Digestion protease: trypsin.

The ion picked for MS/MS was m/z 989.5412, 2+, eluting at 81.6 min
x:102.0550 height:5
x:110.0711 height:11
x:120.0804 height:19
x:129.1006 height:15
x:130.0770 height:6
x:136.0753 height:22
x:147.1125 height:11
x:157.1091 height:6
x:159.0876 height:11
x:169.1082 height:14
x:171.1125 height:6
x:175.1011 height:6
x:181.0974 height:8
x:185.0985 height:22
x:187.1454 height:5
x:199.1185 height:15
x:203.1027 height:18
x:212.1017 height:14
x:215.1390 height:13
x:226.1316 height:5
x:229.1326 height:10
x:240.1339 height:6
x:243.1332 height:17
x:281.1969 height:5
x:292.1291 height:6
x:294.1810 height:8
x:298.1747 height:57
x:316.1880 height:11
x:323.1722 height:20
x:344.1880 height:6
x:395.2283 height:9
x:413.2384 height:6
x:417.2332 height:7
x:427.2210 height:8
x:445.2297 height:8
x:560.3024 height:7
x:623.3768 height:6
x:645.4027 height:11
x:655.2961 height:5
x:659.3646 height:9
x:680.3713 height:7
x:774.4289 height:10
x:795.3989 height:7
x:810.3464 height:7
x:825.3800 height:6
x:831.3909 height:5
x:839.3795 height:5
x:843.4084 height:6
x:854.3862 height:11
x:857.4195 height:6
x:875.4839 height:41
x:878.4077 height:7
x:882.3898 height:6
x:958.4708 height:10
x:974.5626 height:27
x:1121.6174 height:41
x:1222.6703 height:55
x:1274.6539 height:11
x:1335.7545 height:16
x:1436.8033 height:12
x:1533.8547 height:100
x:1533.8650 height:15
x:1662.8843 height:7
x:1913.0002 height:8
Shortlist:
1. TTLEPTLTFVTESLNAIK (99%)
PTMs: none
Matched intensity: 59%
Bond coverage: 12 of 17
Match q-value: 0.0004
Order not shown by the fragments: S13-I17
Annotated peaks:
x:102.0550 height:5 assignment:immonium E
x:110.0711 height:11 assignment:unassigned
x:120.0804 height:19 assignment:immonium F
x:129.1006 height:15 assignment:y1-H2O
x:130.0770 height:6 assignment:unassigned
x:136.0753 height:22 assignment:unassigned
x:147.1125 height:11 assignment:y1
x:157.1091 height:6 assignment:unassigned
x:159.0876 height:11 assignment:unassigned
x:169.1082 height:14 assignment:unassigned
x:171.1125 height:6 assignment:unassigned
x:175.1011 height:6 assignment:unassigned
x:181.0974 height:8 assignment:unassigned
x:185.0985 height:22 assignment:unassigned
x:187.1454 height:5 assignment:internal TL-CO
x:199.1185 height:15 assignment:unassigned
x:203.1027 height:18 assignment:b2
x:212.1017 height:14 assignment:unassigned
x:215.1390 height:13 assignment:internal TL
x:226.1316 height:5 assignment:unassigned
x:229.1326 height:10 assignment:unassigned
x:240.1339 height:6 assignment:unassigned
x:243.1332 height:17 assignment:internal LE
x:281.1969 height:5 assignment:unassigned
x:292.1291 height:6 assignment:unassigned
x:294.1810 height:8 assignment:unassigned
x:298.1747 height:57 assignment:b3-H2O
x:316.1880 height:11 assignment:b3
x:323.1722 height:20 assignment:unassigned
x:344.1880 height:6 assignment:unassigned
x:395.2283 height:9 assignment:unassigned
x:413.2384 height:6 assignment:internal PTLT
x:417.2332 height:7 assignment:a4
x:427.2210 height:8 assignment:b4-H2O
x:445.2297 height:8 assignment:b4
x:560.3024 height:7 assignment:unassigned
x:623.3768 height:6 assignment:unassigned
x:645.4027 height:11 assignment:y6
x:655.2961 height:5 assignment:unassigned
x:659.3646 height:9 assignment:unassigned
x:680.3713 height:7 assignment:unassigned
x:774.4289 height:10 assignment:y7
x:795.3989 height:7 assignment:unassigned
x:810.3464 height:7 assignment:unassigned
x:825.3800 height:6 assignment:unassigned
x:831.3909 height:5 assignment:unassigned
x:839.3795 height:5 assignment:unassigned
x:843.4084 height:6 assignment:unassigned
x:854.3862 height:11 assignment:unassigned
x:857.4195 height:6 assignment:unassigned
x:875.4839 height:41 assignment:y8
x:878.4077 height:7 assignment:unassigned
x:882.3898 height:6 assignment:unassigned
x:958.4708 height:10 assignment:unassigned
x:974.5626 height:27 assignment:y9
x:1121.6174 height:41 assignment:y10
x:1222.6703 height:55 assignment:y11
x:1274.6539 height:11 assignment:unassigned
x:1335.7545 height:16 assignment:y12
x:1436.8033 height:12 assignment:y13
x:1533.8547 height:100 assignment:y14
x:1533.8650 height:15 assignment:unassigned
x:1662.8843 height:7 assignment:y15
x:1913.0002 height:8 assignment:unassigned